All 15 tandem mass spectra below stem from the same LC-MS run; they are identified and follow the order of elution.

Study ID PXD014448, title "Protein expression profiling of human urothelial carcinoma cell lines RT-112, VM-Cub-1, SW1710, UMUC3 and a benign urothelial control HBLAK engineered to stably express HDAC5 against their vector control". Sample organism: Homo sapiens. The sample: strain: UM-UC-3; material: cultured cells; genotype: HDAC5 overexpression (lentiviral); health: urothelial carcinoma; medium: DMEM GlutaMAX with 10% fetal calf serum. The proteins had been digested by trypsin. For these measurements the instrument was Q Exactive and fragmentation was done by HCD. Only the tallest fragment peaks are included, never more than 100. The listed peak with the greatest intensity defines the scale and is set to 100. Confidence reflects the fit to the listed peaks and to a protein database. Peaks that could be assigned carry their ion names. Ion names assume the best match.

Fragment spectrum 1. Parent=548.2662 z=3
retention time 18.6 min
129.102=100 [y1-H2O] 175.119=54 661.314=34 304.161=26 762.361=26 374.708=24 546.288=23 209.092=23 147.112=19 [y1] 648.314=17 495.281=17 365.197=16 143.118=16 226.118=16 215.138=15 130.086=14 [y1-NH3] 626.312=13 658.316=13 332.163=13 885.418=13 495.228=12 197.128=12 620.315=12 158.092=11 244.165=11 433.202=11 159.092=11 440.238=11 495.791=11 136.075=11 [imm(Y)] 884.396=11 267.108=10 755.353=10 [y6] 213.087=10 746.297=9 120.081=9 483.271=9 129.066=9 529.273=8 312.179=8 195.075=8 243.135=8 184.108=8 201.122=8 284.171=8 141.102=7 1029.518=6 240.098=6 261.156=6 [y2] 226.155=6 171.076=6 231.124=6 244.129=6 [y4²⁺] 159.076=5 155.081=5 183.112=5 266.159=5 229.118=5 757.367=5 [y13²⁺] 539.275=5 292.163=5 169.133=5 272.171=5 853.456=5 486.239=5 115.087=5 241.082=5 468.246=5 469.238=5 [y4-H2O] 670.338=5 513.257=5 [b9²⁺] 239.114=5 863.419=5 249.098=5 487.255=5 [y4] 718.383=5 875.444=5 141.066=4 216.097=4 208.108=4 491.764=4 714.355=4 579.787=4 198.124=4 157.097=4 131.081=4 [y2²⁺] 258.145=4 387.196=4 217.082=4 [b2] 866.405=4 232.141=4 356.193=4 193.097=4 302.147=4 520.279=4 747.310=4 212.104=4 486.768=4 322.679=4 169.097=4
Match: ESALNLPYHMPENK
Posterior probability: 0.90
Matched intensity: 19%; Bond coverage: 7 of 13; Stretches of unproven order: A3-Y8, P11-E12
Further peaks fit a co-eluting peptide: RKEDEVEEWQHR [z=3] - y1 175.119, y2 312.179, y3 440.238, b4 529.273, y4 626.312, b5 658.316, y6 884.396

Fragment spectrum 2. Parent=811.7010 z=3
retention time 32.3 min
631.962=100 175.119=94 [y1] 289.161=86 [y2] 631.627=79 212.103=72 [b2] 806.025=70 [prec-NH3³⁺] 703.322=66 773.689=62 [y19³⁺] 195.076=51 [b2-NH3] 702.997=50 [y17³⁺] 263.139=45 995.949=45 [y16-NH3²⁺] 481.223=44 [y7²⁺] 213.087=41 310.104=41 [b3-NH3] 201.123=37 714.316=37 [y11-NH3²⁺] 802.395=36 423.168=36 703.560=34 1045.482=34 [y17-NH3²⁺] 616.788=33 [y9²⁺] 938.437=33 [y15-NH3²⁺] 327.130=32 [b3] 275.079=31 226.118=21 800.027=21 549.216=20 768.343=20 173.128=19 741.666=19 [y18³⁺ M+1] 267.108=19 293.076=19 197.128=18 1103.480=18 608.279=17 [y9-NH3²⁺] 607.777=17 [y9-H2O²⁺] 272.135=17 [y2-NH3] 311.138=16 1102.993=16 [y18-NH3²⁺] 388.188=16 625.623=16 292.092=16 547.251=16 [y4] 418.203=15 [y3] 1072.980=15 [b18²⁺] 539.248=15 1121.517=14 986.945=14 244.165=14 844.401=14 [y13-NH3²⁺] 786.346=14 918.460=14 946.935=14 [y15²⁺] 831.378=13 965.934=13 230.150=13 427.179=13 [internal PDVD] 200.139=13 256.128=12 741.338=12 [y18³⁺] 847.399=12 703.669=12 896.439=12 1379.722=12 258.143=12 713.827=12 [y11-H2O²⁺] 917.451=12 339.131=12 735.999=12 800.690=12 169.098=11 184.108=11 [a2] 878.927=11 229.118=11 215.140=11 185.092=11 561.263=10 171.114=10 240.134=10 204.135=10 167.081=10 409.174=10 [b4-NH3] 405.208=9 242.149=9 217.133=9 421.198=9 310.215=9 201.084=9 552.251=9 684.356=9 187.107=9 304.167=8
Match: NPDVDTSFLPDRDREEEENR
Posterior probability: 0.90
Matched intensity: 46%; Bond coverage: 10 of 19; Stretches of unproven order: V4-D5, T6-D11, R12-D13, R14-E16

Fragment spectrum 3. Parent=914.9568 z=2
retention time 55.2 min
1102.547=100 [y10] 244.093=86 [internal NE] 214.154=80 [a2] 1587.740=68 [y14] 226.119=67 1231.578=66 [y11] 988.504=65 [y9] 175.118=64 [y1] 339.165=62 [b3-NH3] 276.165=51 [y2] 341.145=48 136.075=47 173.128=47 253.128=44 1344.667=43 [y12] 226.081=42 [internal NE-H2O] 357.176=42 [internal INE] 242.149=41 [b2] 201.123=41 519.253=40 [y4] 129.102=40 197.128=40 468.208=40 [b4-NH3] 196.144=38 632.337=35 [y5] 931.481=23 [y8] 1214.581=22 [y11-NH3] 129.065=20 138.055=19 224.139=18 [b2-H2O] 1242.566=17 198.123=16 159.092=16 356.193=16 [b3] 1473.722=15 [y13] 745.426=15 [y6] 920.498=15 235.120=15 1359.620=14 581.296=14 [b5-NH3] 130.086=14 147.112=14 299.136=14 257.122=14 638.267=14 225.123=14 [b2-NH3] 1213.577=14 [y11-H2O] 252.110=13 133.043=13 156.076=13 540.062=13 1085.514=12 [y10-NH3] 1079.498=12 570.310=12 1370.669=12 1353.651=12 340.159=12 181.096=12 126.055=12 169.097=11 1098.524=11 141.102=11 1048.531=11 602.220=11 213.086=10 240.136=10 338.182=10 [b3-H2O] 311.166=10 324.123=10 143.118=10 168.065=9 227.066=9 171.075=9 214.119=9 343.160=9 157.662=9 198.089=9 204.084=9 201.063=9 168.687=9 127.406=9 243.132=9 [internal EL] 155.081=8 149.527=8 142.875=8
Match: QINELENGGEILNETR
Posterior probability: 0.99
Matched intensity: 53%; Bond coverage: 12 of 15; Stretches of unproven order: Q1-I2, G9-E10, N13-E14

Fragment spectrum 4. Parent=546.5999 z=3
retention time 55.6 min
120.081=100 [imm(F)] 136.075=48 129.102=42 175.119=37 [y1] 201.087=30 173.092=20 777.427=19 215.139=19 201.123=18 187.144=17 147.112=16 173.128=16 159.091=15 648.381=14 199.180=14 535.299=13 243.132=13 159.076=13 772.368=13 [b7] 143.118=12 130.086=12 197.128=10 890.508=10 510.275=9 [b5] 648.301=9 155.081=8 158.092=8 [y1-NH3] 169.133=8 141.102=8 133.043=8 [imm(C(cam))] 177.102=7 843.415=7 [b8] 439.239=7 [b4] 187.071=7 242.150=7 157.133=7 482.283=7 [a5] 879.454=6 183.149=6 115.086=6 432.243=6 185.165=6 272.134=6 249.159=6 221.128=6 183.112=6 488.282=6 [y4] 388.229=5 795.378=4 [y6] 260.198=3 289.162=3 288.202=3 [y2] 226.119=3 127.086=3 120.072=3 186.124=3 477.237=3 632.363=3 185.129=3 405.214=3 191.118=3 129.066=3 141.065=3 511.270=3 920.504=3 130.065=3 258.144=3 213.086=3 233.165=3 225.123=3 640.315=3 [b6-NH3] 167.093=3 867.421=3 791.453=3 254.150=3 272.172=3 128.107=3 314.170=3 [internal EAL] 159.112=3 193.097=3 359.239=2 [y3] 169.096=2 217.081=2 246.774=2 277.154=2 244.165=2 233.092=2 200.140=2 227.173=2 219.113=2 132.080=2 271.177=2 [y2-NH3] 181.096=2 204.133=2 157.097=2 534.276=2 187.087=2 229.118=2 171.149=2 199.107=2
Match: RGPQAFDAFC(+57.02)EALR
Posterior probability: 0.99
Matched intensity: 26%; Bond coverage: 8 of 13; Stretches of unproven order: R1-Q4, F6-D7, F9-C10

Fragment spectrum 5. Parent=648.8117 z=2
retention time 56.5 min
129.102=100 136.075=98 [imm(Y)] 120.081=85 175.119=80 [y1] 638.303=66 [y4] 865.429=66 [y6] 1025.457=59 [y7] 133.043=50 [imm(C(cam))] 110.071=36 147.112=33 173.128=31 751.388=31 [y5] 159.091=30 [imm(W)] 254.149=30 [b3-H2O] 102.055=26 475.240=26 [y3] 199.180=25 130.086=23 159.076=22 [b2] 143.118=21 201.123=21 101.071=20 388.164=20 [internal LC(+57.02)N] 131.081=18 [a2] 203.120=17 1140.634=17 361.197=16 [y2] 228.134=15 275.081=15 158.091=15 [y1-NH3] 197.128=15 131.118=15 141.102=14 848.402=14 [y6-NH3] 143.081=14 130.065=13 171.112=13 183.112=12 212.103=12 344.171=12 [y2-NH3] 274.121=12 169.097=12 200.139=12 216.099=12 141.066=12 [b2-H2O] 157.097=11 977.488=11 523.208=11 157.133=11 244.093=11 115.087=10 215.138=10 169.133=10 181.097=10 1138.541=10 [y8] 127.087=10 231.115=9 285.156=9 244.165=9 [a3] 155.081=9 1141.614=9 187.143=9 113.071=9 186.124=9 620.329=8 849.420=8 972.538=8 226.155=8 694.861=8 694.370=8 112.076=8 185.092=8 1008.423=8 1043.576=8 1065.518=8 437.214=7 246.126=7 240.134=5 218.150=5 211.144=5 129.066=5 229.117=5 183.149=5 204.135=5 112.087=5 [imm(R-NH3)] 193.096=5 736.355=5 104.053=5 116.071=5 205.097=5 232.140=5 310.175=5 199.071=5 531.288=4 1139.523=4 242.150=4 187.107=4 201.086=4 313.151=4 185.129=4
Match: ASLC(+57.02)NLYNWR
Posterior probability: 0.99
Matched intensity: 40%; Bond coverage: 8 of 9; Stretches of unproven order: A1-S2

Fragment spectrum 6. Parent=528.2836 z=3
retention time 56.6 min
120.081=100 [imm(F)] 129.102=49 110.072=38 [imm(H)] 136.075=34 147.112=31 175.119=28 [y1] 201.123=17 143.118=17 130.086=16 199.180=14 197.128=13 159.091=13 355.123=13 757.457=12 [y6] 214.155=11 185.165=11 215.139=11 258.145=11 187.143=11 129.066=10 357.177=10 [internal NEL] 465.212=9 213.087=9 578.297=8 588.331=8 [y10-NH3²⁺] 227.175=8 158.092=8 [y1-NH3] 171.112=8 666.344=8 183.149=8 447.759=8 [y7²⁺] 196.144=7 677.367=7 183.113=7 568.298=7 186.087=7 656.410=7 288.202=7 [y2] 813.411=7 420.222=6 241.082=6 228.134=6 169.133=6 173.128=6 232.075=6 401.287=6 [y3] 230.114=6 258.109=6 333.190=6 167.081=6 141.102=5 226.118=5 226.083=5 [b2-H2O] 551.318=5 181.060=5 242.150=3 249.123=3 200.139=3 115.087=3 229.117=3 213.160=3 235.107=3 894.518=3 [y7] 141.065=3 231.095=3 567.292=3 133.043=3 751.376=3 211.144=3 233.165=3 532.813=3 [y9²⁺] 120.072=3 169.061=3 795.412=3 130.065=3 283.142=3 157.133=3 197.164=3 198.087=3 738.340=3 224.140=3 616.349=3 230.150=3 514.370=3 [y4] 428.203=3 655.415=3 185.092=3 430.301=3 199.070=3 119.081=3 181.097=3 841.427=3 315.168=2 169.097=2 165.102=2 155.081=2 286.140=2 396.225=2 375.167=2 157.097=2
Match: QDFQGLHNELLLR
Posterior probability: 0.99
Matched intensity: 29%; Bond coverage: 7 of 12; Stretches of unproven order: Q1-Q4, G5-L6, N8-E9

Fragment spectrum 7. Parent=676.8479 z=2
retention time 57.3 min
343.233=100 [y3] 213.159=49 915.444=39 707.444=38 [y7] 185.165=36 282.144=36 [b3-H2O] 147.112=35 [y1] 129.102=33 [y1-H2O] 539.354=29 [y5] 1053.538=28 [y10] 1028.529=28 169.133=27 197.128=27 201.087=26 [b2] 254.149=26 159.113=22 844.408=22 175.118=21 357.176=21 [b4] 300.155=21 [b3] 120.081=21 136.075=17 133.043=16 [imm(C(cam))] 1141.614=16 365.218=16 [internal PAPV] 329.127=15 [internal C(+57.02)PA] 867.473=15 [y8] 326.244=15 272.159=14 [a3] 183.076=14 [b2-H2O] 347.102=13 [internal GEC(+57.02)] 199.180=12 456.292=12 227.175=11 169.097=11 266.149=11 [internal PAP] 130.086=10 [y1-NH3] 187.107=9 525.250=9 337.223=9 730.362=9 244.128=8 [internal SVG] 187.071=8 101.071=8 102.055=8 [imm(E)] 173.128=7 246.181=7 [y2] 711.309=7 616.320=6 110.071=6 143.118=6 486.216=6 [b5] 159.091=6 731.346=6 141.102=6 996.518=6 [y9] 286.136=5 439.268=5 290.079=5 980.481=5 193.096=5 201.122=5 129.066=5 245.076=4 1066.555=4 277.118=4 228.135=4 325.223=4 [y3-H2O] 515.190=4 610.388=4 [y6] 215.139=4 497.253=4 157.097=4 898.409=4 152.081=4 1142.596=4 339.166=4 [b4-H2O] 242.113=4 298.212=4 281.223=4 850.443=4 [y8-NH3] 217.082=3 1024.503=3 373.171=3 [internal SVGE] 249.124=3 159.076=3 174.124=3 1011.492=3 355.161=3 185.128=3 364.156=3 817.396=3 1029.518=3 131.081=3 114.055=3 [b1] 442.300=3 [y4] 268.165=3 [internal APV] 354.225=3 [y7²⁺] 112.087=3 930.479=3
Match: (+42.01)-ASVGEC(+57.02)PAPVPVK
Posterior probability: 0.99
Matched intensity: 46%; Bond coverage: 12 of 12; Stretches of unproven order: none
Further peaks fit a co-eluting peptide: LVILANNC(+57.02)PALR [z=2] - y1 175.118, b2 213.159, b3 326.244, y4 456.292, y5 616.320, y6 730.362, y7 844.408, y8 915.444, y9 1028.529, y10 1141.614

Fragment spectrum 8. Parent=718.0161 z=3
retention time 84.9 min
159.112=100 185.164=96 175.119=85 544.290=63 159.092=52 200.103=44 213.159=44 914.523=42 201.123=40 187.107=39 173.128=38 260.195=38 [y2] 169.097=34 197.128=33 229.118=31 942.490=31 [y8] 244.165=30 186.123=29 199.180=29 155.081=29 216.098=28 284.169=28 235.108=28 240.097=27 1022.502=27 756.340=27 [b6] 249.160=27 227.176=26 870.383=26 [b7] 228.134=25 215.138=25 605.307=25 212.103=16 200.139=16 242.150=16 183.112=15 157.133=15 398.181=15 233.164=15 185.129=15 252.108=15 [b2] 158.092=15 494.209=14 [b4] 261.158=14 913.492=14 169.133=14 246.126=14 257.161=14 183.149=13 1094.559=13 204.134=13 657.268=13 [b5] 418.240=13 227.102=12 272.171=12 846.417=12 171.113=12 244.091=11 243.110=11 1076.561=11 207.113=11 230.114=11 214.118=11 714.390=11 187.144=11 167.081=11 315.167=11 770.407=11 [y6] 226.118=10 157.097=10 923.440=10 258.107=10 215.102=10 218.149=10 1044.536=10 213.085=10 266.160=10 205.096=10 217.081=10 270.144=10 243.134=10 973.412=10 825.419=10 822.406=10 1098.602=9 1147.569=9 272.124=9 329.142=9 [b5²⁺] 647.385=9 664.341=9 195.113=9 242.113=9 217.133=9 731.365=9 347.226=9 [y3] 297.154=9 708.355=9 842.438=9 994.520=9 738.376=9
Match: NHNQYVNPSGVATFFESIK
Posterior probability: 0.90
Matched intensity: 9%; Bond coverage: 9 of 18; Stretches of unproven order: N1-H2, N3-Q4, P8-V11, A12-T13, F14-E16, I18-K19

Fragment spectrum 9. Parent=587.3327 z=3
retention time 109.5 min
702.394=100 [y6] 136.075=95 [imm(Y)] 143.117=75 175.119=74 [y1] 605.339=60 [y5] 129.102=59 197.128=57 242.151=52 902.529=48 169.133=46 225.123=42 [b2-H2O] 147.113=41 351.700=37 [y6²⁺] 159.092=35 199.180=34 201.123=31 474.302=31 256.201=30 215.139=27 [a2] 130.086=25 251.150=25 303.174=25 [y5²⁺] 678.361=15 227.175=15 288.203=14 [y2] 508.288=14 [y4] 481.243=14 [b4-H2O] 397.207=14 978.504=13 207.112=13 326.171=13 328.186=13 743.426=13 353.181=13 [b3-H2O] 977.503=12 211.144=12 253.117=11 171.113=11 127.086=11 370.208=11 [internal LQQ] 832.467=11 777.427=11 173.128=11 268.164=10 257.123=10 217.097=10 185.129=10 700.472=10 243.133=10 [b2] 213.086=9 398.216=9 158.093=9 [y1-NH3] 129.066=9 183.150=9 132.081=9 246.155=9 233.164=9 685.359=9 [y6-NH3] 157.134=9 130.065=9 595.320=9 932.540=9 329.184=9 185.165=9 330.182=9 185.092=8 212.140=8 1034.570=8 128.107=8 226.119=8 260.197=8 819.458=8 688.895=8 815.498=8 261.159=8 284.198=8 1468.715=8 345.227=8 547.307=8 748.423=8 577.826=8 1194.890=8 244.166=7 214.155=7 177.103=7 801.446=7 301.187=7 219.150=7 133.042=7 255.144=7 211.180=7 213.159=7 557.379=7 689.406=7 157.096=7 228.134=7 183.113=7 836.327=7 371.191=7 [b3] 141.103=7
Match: ELQQLLFSVPPGYLR
Posterior probability: 0.90
Matched intensity: 31%; Bond coverage: 7 of 14; Stretches of unproven order: E1-L2, Q4-V9, G12-Y13

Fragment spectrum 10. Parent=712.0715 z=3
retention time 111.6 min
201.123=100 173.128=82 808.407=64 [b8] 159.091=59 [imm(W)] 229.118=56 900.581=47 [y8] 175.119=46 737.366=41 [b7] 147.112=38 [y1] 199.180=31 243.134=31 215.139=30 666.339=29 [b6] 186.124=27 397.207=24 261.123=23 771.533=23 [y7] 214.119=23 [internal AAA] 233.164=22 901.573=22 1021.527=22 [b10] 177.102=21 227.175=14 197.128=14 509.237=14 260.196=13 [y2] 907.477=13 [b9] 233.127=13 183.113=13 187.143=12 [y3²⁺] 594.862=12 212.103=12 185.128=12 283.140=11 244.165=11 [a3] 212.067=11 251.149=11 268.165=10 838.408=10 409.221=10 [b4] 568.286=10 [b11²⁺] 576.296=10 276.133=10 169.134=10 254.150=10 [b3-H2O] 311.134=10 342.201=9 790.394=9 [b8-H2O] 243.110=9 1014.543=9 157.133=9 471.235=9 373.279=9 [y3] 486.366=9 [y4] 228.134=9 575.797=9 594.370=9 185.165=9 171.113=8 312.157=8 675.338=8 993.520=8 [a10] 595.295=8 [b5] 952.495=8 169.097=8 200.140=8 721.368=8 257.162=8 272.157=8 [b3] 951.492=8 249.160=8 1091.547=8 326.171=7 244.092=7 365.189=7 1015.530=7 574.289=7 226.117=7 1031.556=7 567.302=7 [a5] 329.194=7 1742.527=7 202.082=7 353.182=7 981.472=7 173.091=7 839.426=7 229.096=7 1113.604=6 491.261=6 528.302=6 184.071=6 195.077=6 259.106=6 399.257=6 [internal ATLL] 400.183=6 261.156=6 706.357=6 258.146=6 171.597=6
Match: SALHWAAAVNNVEATLLLLK
Posterior probability: 0.98
Matched intensity: 32%; Bond coverage: 15 of 19; Stretches of unproven order: S1-L3, A14-L16

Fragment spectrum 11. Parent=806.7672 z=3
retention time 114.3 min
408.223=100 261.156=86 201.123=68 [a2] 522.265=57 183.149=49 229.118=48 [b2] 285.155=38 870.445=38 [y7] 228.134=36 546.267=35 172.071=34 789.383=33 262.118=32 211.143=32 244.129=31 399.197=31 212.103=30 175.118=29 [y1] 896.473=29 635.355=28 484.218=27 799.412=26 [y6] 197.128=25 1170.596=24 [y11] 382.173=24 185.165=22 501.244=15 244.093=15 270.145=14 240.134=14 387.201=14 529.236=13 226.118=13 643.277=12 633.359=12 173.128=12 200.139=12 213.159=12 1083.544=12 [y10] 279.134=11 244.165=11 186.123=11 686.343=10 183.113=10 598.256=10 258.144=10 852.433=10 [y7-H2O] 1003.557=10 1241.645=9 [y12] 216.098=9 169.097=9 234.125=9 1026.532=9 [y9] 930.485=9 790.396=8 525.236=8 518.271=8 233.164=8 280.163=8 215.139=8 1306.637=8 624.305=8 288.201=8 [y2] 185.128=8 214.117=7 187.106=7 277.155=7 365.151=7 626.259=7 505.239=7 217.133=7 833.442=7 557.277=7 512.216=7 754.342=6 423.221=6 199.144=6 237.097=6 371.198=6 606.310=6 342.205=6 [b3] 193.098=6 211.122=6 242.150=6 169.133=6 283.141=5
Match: DLLPQNNAVLVASGGVASNFYIR
Posterior probability: 0.90
Matched intensity: 19%; Bond coverage: 10 of 22; Stretches of unproven order: D1-L2, P4-V11, G15-V16, S18-Y21

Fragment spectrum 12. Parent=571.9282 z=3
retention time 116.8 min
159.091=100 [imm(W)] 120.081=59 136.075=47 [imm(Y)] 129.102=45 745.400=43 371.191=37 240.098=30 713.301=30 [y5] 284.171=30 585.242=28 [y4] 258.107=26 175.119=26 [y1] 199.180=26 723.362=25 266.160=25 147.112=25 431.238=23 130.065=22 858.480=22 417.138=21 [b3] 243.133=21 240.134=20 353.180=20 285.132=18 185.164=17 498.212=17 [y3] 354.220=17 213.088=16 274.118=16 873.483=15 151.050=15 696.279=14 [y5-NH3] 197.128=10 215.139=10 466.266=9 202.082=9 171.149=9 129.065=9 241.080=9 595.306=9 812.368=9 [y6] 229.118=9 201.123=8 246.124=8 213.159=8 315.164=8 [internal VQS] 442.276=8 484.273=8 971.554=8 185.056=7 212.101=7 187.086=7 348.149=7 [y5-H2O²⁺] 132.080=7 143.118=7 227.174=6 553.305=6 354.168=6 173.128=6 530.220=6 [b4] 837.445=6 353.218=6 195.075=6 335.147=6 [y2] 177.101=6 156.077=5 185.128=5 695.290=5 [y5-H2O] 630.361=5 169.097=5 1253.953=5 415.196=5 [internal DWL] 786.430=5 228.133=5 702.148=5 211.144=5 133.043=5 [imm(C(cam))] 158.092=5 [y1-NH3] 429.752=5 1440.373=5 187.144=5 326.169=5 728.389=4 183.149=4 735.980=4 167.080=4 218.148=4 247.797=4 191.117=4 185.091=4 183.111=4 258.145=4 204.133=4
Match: DDWLVSWVQSYC(+57.02)R
Posterior probability: 0.99
Matched intensity: 27%; Bond coverage: 8 of 12; Stretches of unproven order: D1-W3, V5-W7
Further peaks fit a co-eluting peptide: QEIIEQLLSNIFHK [z=3] - y1 147.112, b2 258.107, y2 284.171, b3 371.191, y3 431.238, b4 484.273, y6 745.400, y7 858.480

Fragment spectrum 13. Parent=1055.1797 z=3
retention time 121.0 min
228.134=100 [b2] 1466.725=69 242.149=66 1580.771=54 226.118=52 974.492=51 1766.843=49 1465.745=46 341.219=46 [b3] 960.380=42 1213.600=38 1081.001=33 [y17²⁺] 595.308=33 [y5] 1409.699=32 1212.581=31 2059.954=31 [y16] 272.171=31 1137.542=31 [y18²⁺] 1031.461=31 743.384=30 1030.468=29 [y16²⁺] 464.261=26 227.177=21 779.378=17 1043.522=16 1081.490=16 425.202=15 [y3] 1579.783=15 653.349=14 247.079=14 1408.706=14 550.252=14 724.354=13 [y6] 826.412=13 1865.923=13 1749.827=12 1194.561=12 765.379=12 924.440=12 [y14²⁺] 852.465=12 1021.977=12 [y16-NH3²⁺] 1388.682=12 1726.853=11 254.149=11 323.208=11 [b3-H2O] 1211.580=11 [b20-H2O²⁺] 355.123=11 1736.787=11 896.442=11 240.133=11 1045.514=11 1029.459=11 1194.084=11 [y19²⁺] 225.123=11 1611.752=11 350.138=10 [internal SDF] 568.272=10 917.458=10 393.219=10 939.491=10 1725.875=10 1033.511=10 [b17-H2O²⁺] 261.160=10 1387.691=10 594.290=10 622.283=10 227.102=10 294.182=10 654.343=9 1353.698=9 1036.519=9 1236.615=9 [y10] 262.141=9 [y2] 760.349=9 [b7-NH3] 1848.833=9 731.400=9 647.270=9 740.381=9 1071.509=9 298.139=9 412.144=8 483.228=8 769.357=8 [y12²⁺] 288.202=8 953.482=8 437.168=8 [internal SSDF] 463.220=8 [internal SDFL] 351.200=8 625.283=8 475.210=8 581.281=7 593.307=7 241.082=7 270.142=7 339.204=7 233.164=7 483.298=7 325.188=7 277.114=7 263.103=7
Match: INLSSDFLITPDFYWDRENLEGLYDK
Posterior probability: 0.99
Matched intensity: 26%; Bond coverage: 13 of 25; Stretches of unproven order: I1-N2, S4-F7, P11-D12, F13-Y14, W15-D16, R17-L20, G22-L23, D25-K26

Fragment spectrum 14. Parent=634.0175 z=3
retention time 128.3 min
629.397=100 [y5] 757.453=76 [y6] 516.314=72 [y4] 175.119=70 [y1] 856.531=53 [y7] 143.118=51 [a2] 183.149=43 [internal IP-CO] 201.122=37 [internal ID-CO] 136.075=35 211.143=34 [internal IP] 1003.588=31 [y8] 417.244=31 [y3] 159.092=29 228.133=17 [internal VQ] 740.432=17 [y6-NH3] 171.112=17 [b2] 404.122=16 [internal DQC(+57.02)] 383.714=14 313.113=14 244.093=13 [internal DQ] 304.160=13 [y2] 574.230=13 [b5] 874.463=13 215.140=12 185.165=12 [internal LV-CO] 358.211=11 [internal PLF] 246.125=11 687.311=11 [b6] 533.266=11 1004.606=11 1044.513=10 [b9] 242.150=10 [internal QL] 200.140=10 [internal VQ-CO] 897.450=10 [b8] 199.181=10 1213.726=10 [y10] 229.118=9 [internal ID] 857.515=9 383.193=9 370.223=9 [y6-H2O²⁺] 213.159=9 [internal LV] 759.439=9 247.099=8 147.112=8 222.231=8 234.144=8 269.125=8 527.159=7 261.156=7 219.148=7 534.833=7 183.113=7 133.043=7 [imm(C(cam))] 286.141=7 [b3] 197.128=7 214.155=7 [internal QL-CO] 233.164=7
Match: GIDQC(+57.02)IPLFVQLVLER
Posterior probability: 0.99
Matched intensity: 75%; Bond coverage: 12 of 15; Stretches of unproven order: G1-I2, Q4-C5, P7-L8

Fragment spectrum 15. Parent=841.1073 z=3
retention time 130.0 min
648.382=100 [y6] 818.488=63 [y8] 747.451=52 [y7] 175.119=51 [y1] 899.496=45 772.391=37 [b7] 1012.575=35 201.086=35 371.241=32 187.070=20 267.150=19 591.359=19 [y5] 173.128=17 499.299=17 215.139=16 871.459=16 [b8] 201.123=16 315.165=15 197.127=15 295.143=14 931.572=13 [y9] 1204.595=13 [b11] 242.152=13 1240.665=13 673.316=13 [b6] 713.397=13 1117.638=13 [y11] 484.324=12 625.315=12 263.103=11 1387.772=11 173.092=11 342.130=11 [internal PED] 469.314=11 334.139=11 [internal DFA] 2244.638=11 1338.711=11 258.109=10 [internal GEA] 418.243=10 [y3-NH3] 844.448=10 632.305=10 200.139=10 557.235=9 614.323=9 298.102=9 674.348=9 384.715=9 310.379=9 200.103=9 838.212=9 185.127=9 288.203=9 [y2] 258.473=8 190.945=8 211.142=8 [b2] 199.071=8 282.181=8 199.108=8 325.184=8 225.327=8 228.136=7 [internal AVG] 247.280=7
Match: LPEDFAVVFGEAEGELAVGGVFLR
Posterior probability: 0.99
Matched intensity: 43%; Bond coverage: 13 of 23; Stretches of unproven order: L1-P2, E3-A6, F9-E11, A12-E13, G14-E15, G20-F22